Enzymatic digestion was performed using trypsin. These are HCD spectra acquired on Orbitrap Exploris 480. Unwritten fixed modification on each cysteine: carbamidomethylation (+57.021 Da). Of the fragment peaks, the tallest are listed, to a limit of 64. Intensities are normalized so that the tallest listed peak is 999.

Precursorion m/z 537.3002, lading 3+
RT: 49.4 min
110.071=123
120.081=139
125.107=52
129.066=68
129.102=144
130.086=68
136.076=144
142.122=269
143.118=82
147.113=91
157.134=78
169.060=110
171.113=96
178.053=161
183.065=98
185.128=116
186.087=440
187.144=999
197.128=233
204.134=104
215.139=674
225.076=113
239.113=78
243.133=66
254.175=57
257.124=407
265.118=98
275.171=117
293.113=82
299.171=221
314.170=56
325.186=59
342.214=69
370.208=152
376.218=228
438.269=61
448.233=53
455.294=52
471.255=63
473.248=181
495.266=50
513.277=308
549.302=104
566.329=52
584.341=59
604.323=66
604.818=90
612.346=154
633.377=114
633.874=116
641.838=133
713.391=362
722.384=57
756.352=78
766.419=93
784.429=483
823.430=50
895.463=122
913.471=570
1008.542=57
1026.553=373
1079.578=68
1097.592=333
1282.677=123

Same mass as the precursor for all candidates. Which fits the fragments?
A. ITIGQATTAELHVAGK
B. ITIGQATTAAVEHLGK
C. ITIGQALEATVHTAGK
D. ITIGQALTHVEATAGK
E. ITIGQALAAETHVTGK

ITIGQALEATVHTAGK, candidate C. The matched b and y ions number 10 for A, 9 for B, 16 for C, 12 for D and 10 for E.

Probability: 99%
Peaks accounted for: Imm-H = 110.071, int. AG = 129.066, y_1-H2O = 129.102, y_1-NH3 = 130.086, int. IG-CO = 143.118, y_1 = 147.113, int. AL-CO = 157.134, int. IG = 171.113, int. AL = 185.128, int. GQ = 186.087, a_2 = 187.144, b_2-H2O = 197.128, y_2 = 204.134, b_2 = 215.139, int. HT = 239.113, int. LE = 243.133, int. GQA = 257.124, y_3 = 275.171, int. IGQ = 299.171, int. ALE = 314.170, int. IGQA = 370.208, y_4 = 376.218, y_9-H2O++ = 448.233, y_5-H2O = 495.266, y_5 = 513.277, y_11++ = 549.302, b_6-H2O = 566.329, b_6 = 584.341, y_12-H2O++ = 604.323, y_12-NH3++ = 604.818, y_6 = 612.346, y_13++ = 641.838, y_7 = 713.391, y_8-H2O = 766.419, y_8 = 784.429, y_9-H2O = 895.463, y_9 = 913.471, y_10-H2O = 1008.542, y_10 = 1026.553, y_11-H2O = 1079.578, y_11 = 1097.592, y_13 = 1282.677